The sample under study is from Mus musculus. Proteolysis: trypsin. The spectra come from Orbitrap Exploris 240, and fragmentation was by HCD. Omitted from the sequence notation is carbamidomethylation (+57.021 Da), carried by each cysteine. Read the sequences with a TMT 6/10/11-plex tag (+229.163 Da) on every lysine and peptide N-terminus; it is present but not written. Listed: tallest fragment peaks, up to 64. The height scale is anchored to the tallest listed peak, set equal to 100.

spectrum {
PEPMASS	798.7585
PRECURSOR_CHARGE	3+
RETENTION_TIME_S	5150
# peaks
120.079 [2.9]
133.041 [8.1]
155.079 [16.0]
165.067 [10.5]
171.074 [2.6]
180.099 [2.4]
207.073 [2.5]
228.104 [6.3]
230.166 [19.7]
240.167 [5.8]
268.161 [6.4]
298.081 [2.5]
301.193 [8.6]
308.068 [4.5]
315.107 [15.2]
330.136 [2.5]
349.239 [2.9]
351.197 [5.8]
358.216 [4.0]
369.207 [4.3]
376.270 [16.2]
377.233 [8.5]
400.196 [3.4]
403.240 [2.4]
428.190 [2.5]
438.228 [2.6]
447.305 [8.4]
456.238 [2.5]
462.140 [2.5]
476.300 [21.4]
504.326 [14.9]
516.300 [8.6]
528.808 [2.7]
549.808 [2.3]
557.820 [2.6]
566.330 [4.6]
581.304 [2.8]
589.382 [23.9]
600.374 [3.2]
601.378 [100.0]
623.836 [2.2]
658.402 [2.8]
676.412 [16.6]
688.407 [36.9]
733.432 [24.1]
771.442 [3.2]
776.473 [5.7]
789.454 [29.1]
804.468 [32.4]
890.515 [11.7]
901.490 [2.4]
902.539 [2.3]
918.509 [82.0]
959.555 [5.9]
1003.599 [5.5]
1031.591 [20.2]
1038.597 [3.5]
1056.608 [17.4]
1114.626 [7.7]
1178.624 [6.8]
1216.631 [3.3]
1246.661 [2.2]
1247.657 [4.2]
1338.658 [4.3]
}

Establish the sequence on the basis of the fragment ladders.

The uncharged mass of the precursor at m/z 798.7585 (3+) is 2393.254 Da.

y series, C-terminal end first, starting from the mass of water plus a proton (19.018):
y1 376.270: +357.252 = K(+229.16)
y2 447.305: +71.035 = A
y3 504.326: +57.021 = G
y4 601.378: +97.052 = P
y5 688.407: +87.029 = S
y6 789.454: +101.047 = T
y7 902.539: +113.085 = L/I
y8 959.555: +57.016 = G
y9 1056.608: +97.053 = P
y10 1216.631: +160.023 = C(+57.02)
From the last y ion to the whole peptide (MH+): 1177.63 = an unassigned stretch

b series, N-terminal end first, starting from the mass of a proton (1.007):
b1 377.233: +376.226 = F with the terminal +229.16
b2 476.300: +99.067 = V
b3 589.382: +113.082 = L/I
b4 676.412: +87.030 = S
b5 733.432: +57.020 = G
b6 804.468: +71.036 = A
b7 918.509: +114.041 = N
b8 1031.591: +113.082 = L/I
b9 1178.624: +147.033 = M(+15.99)
b10 1338.658: +160.034 = C(+57.02)

matched_peptide = FVLSGANIM[Oxidation]CPGLTSPGAK; calculated_mass = 2393.285 Da. The masses do not tell L from I, so that choice is not read from the ladders.

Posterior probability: 99%
Fragment assignments:
imm F	120.079
imm C(cam)	133.041
internal PG	155.079
whole tag	230.166
internal PGL	268.161
y4²⁺	301.193
internal M[Oxidation]C	308.068
internal CPG	315.107
internal SGAN	330.136
a1	349.239
internal PGLT	369.207
y1	376.270
b1	377.233
internal CPGL	428.190
y2	447.305
internal PGLTS	456.238
internal M[Oxidation]CPG	462.140
b2	476.300
y3	504.326
y9²⁺	528.808
b3	589.382
y4	601.378
b4-H2O	658.402
b4	676.412
y5	688.407
b5	733.432
y6-H2O	771.442
a6	776.473
y6	789.454
b6	804.468
a7	890.515
b7-NH3	901.490
y7	902.539
b7	918.509
y8	959.555
a8	1003.599
b8	1031.591
y9-H2O	1038.597
y9	1056.608
b9-CH4SO	1114.626
b9	1178.624
y10	1216.631
b10	1338.658